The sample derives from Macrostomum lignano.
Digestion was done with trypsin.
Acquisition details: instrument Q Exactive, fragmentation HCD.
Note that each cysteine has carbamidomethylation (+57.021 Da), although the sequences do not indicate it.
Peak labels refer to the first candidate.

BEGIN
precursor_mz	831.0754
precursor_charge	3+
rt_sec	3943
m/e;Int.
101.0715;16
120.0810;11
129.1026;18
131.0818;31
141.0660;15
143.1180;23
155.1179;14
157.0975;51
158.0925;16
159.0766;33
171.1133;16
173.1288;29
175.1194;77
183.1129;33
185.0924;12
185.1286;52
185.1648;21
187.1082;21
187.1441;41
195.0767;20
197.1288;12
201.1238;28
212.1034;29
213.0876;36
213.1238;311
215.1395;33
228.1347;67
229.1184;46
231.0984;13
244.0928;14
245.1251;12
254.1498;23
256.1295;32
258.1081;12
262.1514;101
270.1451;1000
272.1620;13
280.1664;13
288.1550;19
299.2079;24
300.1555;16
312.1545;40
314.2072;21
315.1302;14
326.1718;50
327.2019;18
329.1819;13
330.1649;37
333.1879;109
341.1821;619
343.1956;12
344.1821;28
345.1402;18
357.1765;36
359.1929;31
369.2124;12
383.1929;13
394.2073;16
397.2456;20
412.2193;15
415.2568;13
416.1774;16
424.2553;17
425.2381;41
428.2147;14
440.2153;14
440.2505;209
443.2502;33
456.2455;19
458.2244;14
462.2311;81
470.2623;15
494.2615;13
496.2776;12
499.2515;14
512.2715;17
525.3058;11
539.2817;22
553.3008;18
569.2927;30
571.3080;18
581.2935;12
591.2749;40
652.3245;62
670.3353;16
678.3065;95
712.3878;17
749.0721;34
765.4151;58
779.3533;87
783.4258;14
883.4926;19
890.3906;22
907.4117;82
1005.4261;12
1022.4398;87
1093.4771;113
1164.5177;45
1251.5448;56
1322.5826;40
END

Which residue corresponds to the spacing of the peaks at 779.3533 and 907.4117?
With a residue mass of 128.0586, glutamine (Q) matches the gap of 128.0584.

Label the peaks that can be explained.
mz,ion
270.15,b3
341.18,b4
213.12,b2
440.25,b5
1093.48,y10
333.19,y3
262.15,y2
678.31,y6
779.35,y7
1022.44,y9
907.41,y8
462.23,y4
175.12,y1
228.13,int VGA
652.32,b7-H2O
765.42,b8-H2O
1251.54,y12
185.13,a2
157.10,int VG
326.17,int ETL-H2O
229.12,int VE
1164.52,y11
187.14,int TL-CO
1322.58,y13
312.15,int VET-H2O
591.27,y5
330.16,int VET
213.09,int ET-H2O
357.18,int GAVE
159.08,int AS
183.11,int SL-H2O
443.25,int VETL
215.14,int TL
131.08,int AS-CO
359.19,int SSLA
569.29,b6
173.13,int SL-CO
201.12,int SL
344.18,int ETL
143.12,int AV-CO
254.15,int SLA-H2O
890.39,y8-NH3
187.11,int VS
314.21,int TLV
288.16,int SSL
327.20,int VGAV
345.14,int DQT
129.10,int VG-CO
416.18,int ADQT
101.07,immonium Q
171.11,int AV
300.16,int AVE
670.34,b7
158.09,y1-NH3
141.07,int AS-H2O
244.09,int DQ
315.13,int ADQ
783.43,b8
231.10,int ET
272.16,int SLA
258.11,int AAD
245.13,y2-NH3
343.20,int LASA
197.13,int TL-H2O

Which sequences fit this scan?
(+42.01)-AVGAVETLVSSLASAADQTSEEASR
Reliability: very high

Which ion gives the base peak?
For m/z 270.1451, the assignment is b3: the first 3 residues (AVG), charge 1+.